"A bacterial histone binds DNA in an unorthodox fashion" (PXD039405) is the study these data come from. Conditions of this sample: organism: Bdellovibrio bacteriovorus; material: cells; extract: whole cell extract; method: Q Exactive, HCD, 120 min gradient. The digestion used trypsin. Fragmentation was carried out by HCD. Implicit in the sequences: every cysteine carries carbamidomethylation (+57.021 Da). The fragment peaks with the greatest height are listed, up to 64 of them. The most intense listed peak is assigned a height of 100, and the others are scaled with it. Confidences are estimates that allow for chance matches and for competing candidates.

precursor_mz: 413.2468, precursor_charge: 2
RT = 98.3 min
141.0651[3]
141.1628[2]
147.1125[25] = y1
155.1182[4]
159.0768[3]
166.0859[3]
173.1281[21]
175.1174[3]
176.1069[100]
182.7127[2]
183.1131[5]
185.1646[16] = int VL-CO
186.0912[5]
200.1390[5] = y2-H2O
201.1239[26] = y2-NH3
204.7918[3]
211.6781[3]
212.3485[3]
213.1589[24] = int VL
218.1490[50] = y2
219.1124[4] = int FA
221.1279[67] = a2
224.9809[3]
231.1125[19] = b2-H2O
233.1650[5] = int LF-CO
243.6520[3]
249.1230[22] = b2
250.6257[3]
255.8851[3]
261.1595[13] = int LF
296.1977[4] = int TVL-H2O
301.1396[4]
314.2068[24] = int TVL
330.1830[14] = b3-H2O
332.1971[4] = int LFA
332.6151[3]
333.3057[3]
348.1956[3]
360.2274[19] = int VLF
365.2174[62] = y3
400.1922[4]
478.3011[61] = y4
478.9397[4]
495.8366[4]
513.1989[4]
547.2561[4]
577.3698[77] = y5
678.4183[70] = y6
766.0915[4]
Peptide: FTVLFAK (0.99)
Mass error: -0.7 ppm; Explained intensity: 75%; Order taken from the database: none